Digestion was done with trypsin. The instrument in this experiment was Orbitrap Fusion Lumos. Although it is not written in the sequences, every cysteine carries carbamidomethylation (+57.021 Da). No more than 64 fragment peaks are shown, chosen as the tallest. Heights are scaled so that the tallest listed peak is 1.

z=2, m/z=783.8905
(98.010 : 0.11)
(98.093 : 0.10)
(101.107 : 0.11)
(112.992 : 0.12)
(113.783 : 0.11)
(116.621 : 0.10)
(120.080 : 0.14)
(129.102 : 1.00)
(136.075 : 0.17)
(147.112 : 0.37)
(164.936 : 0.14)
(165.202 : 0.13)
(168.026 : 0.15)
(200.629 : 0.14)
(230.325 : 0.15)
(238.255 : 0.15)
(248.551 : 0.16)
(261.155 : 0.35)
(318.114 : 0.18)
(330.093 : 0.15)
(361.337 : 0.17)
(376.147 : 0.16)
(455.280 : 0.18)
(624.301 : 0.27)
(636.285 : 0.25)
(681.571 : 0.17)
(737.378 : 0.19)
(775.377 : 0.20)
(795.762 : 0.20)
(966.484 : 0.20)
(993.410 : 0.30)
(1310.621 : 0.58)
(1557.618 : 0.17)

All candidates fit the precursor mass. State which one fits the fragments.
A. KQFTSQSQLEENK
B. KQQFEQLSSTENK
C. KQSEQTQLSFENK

Option C. Count the b and y ions that match: 3 for A, 3 for B and 6 for C.

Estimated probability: 0.99
Labelled peaks:
129.102 → y1-H2O
1310.621 → y11
147.112 → y1
261.155 → y2
624.301 → y5
966.484 → y8
775.377 → precursor-NH3²⁺
737.378 → y6
120.080 → imm F
101.107 → a1